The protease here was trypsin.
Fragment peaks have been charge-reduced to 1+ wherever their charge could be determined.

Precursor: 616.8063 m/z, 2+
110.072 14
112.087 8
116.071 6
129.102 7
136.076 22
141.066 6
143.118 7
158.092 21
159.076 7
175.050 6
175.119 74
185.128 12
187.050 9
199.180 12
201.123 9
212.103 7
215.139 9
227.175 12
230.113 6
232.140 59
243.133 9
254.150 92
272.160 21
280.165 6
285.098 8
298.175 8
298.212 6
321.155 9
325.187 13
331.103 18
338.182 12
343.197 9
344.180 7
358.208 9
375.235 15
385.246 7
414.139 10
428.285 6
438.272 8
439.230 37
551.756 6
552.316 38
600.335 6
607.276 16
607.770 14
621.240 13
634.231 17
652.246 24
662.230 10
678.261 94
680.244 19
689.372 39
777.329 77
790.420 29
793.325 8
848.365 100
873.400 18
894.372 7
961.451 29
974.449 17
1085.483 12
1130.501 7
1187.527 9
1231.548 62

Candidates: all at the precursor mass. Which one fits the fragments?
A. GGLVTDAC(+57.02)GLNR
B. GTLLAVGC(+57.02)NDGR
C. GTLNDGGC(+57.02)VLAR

B, peptide GTLLAVGC(+57.02)NDGR. Matches among the b and y ions: 1 for A, 10 for B and 5 for C.

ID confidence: 0.99
Fragment annotation: 112.087 immonium R-NH3 | 141.066 b2-H2O | 158.092 y1-NH3 | 159.076 b2 | 175.119 y1 | 185.128 internal LA | 199.180 internal LL-CO | 215.139 internal TL | 227.175 internal LL | 232.140 y2 | 254.150 b3-H2O | 272.160 b3 | 298.212 internal LLA | 385.246 b4 | 438.272 b5-H2O | 621.240 y5 | 678.261 y6 | 777.329 y7 | 848.365 y8 | 961.451 y9